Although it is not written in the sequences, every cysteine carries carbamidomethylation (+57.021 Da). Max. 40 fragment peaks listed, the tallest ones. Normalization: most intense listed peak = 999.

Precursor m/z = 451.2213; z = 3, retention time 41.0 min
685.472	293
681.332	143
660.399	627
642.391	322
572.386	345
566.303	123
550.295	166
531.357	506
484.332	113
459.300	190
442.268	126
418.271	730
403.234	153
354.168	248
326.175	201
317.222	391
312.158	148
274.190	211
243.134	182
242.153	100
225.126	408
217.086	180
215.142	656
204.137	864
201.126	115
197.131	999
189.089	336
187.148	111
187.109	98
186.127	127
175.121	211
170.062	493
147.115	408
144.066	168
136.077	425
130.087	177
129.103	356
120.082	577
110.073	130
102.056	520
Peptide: DGHTLFDYEVR [very likely, 85%]; else other [long shot, 15%]
Monoisotopic mass: 1350.6204 Da; Precursor error: +16.0 ppm; Explained intensity: 20%; Bond coverage: 5 of 10; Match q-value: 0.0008; Protein's organism: Homo sapiens; Neutral mass: 1350.642 Da
Peak labels:
- 175.121: y1+
- 274.190: y2+
- 403.234: y3+
- 566.303: y4+
- 681.332: y5+
- 102.056: imm. E
- 110.073: imm. H
- 120.082: imm. F
- 136.077: imm. Y

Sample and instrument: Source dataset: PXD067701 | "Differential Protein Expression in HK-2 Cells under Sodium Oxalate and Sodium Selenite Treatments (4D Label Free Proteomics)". Sample origin: Homo sapiens. The sample: strain: HK-2; material: cells; treatment: sodium oxalate. The protein sample was treated with trypsin for digestion. Spectra were acquired by HCD fragmentation; the instrument was Q Exactive.